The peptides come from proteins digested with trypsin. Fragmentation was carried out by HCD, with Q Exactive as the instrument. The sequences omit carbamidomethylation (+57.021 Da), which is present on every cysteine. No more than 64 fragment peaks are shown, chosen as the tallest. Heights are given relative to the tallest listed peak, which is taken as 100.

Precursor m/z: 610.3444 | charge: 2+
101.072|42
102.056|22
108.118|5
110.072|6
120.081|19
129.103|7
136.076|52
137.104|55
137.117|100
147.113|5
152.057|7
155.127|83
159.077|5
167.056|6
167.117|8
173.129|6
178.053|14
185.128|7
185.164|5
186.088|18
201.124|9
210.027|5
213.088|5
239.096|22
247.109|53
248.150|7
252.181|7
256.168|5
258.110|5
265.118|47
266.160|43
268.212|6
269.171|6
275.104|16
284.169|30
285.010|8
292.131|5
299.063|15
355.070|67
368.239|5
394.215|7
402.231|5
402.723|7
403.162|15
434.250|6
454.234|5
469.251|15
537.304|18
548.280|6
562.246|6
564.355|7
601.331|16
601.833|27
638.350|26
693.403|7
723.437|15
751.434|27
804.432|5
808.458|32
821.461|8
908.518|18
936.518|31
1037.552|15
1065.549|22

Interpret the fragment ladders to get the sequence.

The precursor appears at m/z 610.3444 with charge 2+; its neutral mass is 1218.674 Da.

Start at 19.018 (water plus a proton) and follow the y series from the C-terminus:
y1 155.127: +136.109 = K(+8.01)
y2 284.169: +129.042 = E
y4 469.251: +185.082 = a gap that could be A + N, or G + Q
What is left from the last y ion to MH+: 750.43 = an unassigned stretch

The b series goes from the N-terminus, and its starting value is a proton (1.007):
b? 537.304: +536.297 = an unassigned stretch
b? 638.350: +101.046 = T
b? 751.434: +113.084 = L/I
b? 808.458: +57.024 = G
b? 936.518: +128.060 = Q
b? 1065.549: +129.031 = E
Subtracting water and the last b ion from MH+: 136.12 = K(+8.01)

So far the sequence reads <536.297>TLGQEK[Label:13C(6)15N(2)], with masses in place of the unread parts. Leu and Ile weigh the same, so both are written L.

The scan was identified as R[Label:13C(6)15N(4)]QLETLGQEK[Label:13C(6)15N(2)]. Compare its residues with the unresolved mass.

536.297 Da is R[Label:13C(6)15N(4)]QLE, whose residues add up to 536.295.
Calculated mass 1218.669 Da; observed 1218.674 Da.

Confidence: 0.99
Ions assigned: 101.072 Imm-Q, 102.056 Imm-E, 137.117 y1-H2O, 155.127 y1, 266.160 y2-H2O, 284.169 y2, 394.215 y3-H2O, 469.251 y4, 537.304 b4, 601.331 p-H2O++, 601.833 p-NH3++, 638.350 b5, 723.437 a6, 751.434 b6, 808.458 b7, 908.518 a8, 936.518 b8, 1065.549 b9